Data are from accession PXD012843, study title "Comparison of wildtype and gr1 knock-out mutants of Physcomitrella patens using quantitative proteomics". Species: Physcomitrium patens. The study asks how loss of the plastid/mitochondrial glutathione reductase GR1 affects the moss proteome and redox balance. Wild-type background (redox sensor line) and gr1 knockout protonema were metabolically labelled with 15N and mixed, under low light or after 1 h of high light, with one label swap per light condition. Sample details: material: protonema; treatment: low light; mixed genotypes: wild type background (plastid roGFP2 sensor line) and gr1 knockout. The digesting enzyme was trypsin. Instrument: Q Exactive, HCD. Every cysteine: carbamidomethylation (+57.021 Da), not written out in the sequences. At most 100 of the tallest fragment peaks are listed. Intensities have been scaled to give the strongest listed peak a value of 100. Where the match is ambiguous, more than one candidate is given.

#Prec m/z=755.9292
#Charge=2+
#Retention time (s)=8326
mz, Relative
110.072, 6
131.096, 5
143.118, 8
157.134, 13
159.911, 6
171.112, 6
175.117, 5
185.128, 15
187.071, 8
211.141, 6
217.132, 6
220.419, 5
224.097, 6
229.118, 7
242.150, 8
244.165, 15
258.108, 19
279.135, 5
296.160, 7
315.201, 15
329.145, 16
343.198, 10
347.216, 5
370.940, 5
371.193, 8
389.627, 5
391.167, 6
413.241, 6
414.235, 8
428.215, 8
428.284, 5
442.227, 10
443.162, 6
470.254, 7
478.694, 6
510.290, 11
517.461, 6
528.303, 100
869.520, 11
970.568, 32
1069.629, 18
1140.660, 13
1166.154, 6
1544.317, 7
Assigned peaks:
244.17 y(2)
315.20 y(3)
428.28 y(4)
869.52 y(9)
970.57 y(10)
1069.63 y(11)
1140.66 y(12)
185.13 b(2)
242.15 b(3)
371.19 b(4)
442.23 b(5)
157.13 a(2)
343.20 a(4)
414.24 a(5)
258.11 int AGE
329.15 int AGEA
413.24 int DLAL
Shortlist:
1. IAGEAVTAADLALAPK [0.99]
Precursor error: +2.4 ppm | Bond coverage: 9 of 15 | From protein: DHAR class glutathione S-transferase (DHAR1, K9Y386) | Residues: 210-225 | Neutral mass: 1509.844 Da